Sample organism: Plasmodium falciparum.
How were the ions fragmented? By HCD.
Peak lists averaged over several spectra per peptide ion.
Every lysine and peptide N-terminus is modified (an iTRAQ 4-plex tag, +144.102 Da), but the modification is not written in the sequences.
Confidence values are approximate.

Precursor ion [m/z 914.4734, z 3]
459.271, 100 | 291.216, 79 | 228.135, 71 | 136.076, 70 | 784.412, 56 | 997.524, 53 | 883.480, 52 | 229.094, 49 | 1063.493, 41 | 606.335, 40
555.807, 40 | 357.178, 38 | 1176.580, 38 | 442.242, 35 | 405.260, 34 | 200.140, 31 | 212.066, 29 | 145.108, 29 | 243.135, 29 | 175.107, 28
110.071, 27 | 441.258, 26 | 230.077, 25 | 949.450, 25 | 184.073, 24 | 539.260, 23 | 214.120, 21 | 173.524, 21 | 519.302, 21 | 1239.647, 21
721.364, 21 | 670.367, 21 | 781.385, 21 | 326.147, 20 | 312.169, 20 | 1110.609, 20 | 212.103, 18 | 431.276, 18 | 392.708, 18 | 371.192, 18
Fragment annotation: b3 (459.271); y1 (291.216); internal NI (228.135); b6 (784.412); b8 (997.524); b7 (883.480); internal NN (229.094); y8 (1063.493); y4 (606.335); internal NIE (357.178); y9 (1176.580); b3-NH3 (442.242); y2 (405.260); internal NI-CO (200.140); intact tag (145.108); internal IE (243.135); b3-H2O (441.258); internal ND (230.077); y7 (949.450); internal PNNVN (539.260); internal NV (214.120); y3 (519.302); b10 (1239.647); y5 (721.364); b5 (670.367); internal PNN (326.147); b9 (1110.609); internal PN (212.103); a3 (431.276)
Best match: NSLPNNVNIEINVLNNNDSNNK
Posterior probability: 0.99
Elemental formula: C108[13C]6H189N35[15N]2O41 | Share of listed intensity explained: 77% | Cleavages seen: 15 of 21 | Residues the ladder does not order: N1-L3, P4-N5, I11-V13